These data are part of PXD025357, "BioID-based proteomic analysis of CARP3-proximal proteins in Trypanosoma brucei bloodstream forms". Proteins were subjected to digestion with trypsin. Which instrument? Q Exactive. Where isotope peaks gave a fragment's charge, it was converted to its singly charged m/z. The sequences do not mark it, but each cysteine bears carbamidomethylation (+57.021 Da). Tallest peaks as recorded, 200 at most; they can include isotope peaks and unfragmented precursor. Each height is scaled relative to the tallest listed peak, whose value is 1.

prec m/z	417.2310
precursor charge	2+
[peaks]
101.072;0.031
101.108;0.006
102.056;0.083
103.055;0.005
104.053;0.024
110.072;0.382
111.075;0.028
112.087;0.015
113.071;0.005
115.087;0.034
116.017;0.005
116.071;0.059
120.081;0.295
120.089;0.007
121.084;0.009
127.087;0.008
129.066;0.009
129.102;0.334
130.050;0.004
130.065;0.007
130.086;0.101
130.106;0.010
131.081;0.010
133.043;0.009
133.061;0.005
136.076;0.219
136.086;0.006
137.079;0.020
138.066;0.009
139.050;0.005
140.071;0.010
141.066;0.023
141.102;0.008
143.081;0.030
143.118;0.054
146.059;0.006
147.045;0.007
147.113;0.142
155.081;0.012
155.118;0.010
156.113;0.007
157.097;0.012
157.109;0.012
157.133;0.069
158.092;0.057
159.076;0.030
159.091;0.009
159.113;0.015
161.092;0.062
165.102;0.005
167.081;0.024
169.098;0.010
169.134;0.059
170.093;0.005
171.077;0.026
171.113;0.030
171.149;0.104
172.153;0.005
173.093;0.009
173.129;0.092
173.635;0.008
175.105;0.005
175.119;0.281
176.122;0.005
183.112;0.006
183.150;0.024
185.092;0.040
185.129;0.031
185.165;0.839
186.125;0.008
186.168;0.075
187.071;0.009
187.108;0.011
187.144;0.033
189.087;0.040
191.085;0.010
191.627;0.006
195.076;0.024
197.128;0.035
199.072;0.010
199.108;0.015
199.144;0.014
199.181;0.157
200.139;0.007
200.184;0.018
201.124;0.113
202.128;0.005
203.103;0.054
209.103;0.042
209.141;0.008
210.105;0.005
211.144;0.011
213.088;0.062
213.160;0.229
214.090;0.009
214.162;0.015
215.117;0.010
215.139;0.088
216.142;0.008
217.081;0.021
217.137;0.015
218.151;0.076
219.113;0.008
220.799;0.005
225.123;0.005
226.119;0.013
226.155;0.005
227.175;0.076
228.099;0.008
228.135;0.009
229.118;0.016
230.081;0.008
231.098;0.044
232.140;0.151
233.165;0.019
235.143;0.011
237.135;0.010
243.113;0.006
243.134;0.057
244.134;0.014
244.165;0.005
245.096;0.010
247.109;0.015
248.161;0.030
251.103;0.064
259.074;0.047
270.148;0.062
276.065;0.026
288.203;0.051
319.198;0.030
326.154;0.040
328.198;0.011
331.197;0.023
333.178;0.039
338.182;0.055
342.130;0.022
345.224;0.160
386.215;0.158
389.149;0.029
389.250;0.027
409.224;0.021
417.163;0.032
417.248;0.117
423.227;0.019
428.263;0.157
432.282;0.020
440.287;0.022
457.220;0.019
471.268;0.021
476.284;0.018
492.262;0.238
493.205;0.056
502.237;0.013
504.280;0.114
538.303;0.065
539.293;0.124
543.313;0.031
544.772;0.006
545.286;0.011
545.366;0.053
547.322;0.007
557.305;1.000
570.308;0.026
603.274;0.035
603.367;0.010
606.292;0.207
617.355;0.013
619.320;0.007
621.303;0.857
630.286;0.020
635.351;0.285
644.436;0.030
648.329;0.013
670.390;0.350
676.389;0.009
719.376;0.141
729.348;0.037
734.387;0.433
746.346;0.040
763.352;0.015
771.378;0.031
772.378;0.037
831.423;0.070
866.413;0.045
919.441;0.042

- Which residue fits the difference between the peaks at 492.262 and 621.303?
  Gap: 129.041 | Match: glutamate (E) | Residue mass: 129.043

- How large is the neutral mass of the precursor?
  Applying (m/z − 1.00728) × 2 yields 832.447 Da.

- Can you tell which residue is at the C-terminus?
  That is arginine (R).

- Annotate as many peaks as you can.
  175.119 y1 | 232.140 y2 | 345.224 y3 | 492.262 y4 | 621.303 y5 | 734.387 y6 | 213.160 b2 | 157.109 y1-18 | 158.092 y1-17 | 215.117 y2-17 | 328.198 y3-17 | 428.263 y4-64 | 557.305 y5-64 | 670.390 y6-64 | 185.165 a2 | 102.056 immonium E | 104.053 immonium M | 112.087 immonium R-17 | 176.122 y1 iso1 | 186.168 a2 iso1 | 214.162 b2 iso1

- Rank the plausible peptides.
    VLEM(ox)LGR, 99%

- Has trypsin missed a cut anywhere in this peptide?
  None present.

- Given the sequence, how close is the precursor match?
  Calculated m/z 417.2311 implies an error of -0.3 ppm.

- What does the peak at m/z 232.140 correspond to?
  The peak at m/z 232.140 is y2: the last 2 residues (GR), charge 1+.